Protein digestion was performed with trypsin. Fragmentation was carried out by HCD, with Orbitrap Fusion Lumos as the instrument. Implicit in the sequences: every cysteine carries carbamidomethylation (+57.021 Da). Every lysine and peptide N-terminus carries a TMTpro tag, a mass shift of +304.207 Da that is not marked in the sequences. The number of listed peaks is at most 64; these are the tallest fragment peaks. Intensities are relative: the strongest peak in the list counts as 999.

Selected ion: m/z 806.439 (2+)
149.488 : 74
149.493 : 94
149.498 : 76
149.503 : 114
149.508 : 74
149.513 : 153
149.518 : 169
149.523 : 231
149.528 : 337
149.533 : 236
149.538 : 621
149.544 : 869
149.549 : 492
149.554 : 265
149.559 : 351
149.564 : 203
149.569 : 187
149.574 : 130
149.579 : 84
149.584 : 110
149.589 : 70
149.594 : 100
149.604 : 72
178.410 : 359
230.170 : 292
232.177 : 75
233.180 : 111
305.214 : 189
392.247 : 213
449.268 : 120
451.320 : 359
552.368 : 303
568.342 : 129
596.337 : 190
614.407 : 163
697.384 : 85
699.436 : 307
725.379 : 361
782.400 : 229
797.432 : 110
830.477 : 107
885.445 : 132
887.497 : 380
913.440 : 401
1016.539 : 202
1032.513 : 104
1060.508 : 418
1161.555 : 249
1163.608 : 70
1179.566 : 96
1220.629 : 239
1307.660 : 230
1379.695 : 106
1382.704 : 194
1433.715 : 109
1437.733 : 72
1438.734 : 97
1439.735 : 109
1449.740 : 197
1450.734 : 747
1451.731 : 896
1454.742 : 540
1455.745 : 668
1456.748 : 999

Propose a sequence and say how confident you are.
SGFEGMFTK [0.99]

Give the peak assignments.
{"305.214": "tag ion", "392.247": "b1", "449.268": "b2", "451.320": "y1", "552.368": "y2", "568.342": "a3", "596.337": "b3", "697.384": "a4", "699.436": "y3", "725.379": "b4", "782.400": "b5", "797.432": "precursor-H2O++", "830.477": "y4", "885.445": "a6", "887.497": "y5", "913.440": "b6", "1016.539": "y6", "1032.513": "a7", "1060.508": "b7", "1161.555": "b8", "1163.608": "y7", "1220.629": "y8"}

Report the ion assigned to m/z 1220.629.
The ion at m/z 1220.629 is y8, corresponding to the last 8 residues (GFEGMFTK), charge 1+.

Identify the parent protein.
E3 SUMO-protein ligase RanBP2 (RANBP2, P49792), residues 1597 to 1605.

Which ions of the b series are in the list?
b1, b2, b3, b4, b5, b6, b7 and b8.

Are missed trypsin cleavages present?
Missed cleavages: none.